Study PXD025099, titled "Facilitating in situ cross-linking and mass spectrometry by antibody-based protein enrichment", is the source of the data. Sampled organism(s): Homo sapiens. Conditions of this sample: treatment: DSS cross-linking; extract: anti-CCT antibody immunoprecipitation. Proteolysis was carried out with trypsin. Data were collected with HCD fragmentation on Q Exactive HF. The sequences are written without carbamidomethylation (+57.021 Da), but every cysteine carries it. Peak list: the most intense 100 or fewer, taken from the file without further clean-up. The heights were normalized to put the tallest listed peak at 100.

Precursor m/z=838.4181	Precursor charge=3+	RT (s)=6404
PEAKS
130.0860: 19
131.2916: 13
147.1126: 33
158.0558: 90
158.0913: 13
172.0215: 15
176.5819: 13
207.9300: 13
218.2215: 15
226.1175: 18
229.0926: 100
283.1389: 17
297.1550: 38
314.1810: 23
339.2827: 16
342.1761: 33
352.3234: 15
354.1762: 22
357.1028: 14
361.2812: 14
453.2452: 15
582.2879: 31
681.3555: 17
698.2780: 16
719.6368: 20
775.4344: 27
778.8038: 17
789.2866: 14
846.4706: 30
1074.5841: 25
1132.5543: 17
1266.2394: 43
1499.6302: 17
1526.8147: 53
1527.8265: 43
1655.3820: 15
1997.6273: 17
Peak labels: 147.11 -> y1 +K; 775.43 -> y7; 846.47 -> y8 +A; 1074.58 -> y10 +EV; 1526.81 -> y16; 158.06 -> b1 +[+43.0058]-N; 229.09 -> b2 +A; 342.18 -> b3 +I; 789.29 -> b7; 130.09 -> y1-17; 314.18 -> a3; 226.12 -> internal PGA; 283.14 -> internal PGAG; 354.18 -> internal PGAGA; 453.25 -> internal PGAGAV; 1527.83 -> y16 13C
Interpretation: [+43.0058]-NAIDDGCVVPGAGAVEVAMAEALIK, probability 40%; else other, probability 60%